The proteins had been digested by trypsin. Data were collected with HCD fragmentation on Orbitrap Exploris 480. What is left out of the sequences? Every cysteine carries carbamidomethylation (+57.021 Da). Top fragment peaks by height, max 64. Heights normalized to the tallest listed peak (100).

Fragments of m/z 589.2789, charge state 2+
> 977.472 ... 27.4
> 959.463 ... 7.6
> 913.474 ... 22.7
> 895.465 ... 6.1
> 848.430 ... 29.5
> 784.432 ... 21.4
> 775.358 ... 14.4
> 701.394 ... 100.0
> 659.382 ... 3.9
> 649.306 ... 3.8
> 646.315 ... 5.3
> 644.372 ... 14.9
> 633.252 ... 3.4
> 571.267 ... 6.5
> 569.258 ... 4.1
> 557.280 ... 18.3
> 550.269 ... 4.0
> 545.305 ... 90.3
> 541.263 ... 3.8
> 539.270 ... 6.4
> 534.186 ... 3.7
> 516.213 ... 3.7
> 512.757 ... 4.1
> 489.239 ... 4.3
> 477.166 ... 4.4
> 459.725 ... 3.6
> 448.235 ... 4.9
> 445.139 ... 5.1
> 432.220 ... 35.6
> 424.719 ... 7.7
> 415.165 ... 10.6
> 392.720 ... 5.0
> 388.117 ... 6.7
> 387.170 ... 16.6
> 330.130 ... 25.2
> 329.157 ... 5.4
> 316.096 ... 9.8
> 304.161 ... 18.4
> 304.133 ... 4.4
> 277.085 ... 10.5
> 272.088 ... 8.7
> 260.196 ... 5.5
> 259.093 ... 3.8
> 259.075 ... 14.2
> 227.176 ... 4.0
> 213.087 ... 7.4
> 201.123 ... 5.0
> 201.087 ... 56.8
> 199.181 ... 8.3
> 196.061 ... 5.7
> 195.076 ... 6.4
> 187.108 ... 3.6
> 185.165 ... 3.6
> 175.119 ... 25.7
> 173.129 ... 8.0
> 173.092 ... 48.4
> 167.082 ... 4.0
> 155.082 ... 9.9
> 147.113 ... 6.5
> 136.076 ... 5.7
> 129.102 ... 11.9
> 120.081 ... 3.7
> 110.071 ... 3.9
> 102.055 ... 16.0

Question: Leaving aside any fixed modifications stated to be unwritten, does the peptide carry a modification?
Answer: Yes (oxidation on M4).

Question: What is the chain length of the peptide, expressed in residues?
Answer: Its length is 10 residues.

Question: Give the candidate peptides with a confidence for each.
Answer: AEEM[Oxidation]GVLQER (99%)

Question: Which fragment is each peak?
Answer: y1 (175.119), y2 (304.161), y3 (432.220), y4 (545.305), y5 (644.372), y6 (701.394), y7 (848.430), y7++ (424.719), y8 (977.472), y8++ (489.239), b2 (201.087), b3 (330.130), b4 (477.166), b5 (534.186), b6 (633.252), y7-CH4SO (784.432), y7-CH4SO++ (392.720), y8-CH4SO (913.474), y8-H2O (959.463), b6-CH4SO (569.258), a2 (173.092), prec-CH4SO++ (557.280), int. EM[Oxidation]-H2O (259.075), int. EE (259.093), int. EM[Oxidation] (277.085), int. M[Oxidation]GV (304.133), E immonium (102.055)

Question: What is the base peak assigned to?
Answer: m/z 701.394 is y6: the last 6 residues (GVLQER), charge 1+.